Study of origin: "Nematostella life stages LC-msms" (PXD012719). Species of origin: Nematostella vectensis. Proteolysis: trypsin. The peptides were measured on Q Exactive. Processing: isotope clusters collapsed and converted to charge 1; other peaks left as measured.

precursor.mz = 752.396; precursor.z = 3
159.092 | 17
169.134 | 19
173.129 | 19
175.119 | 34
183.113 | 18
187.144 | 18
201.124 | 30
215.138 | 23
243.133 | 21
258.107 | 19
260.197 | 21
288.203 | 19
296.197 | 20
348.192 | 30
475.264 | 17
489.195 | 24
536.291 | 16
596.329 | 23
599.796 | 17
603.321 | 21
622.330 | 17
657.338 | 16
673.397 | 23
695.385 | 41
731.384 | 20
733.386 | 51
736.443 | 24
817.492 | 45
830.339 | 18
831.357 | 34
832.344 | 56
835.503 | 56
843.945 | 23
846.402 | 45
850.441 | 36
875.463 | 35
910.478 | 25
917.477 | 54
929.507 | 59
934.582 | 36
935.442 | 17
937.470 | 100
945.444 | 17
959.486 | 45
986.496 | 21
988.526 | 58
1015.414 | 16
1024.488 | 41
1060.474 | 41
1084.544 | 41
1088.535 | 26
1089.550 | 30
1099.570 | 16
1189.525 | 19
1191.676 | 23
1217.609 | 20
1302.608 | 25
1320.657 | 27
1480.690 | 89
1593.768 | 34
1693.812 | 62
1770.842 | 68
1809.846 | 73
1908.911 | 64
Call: HLMTLVSGAQQTASVQWLER
Probability correct: 90%
Molecular formula: C98H159N29O30S | Calculated monoisotopic mass: 2254.1528 Da | Bonds covered: 11 of 19 | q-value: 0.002 | Protein: Adenylosuccinate lyase (NEMVEDRAFT_v1g182082, A7RUF4) | Species: Nematostella vectensis | Order not fixed by the main ion series: H1-M3, T4-L5, S7-A9, S14-V15, W17-E19
Interpreted peaks:
159.092 | 17 "imm W"
169.134 | 19 "?"
173.129 | 19 "?"
175.119 | 34 "y1"
183.113 | 18 "?"
187.144 | 18 "?"
201.124 | 30 "?"
215.138 | 23 "?"
243.133 | 21 "?"
258.107 | 19 "?"
260.197 | 21 "?"
288.203 | 19 "?"
296.197 | 20 "?"
348.192 | 30 "b6(2+)"
475.264 | 17 "?"
489.195 | 24 "?"
536.291 | 16 "y9-18(2+)"
596.329 | 23 "b5"
599.796 | 17 "?"
603.321 | 21 "y4"
622.330 | 17 "?"
657.338 | 16 "?"
673.397 | 23 "?"
695.385 | 41 "b6"
731.384 | 20 "y5"
733.386 | 51 "?"
736.443 | 24 "?"
817.492 | 45 "?"
830.339 | 18 "?"
831.357 | 34 "?"
832.344 | 56 "?"
835.503 | 56 "?"
843.945 | 23 "?"
846.402 | 45 "?"
850.441 | 36 "?"
875.463 | 35 "?"
910.478 | 25 "b9"
917.477 | 54 "y7"
929.507 | 59 "?"
934.582 | 36 "?"
935.442 | 17 "?"
937.470 | 100 "y17(2+)"
945.444 | 17 "?"
959.486 | 45 "?"
986.496 | 21 "?"
988.526 | 58 "y8"
1015.414 | 16 "?"
1024.488 | 41 "?"
1060.474 | 41 "?"
1084.544 | 41 "?"
1088.535 | 26 "?"
1089.550 | 30 "y9"
1099.570 | 16 "?"
1189.525 | 19 "?"
1191.676 | 23 "?"
1217.609 | 20 "y10"
1302.608 | 25 "?"
1320.657 | 27 "b13-18"
1480.690 | 89 "?"
1593.768 | 34 "?"
1693.812 | 62 "?"
1770.842 | 68 "?"
1809.846 | 73 "?"
1908.911 | 64 "?"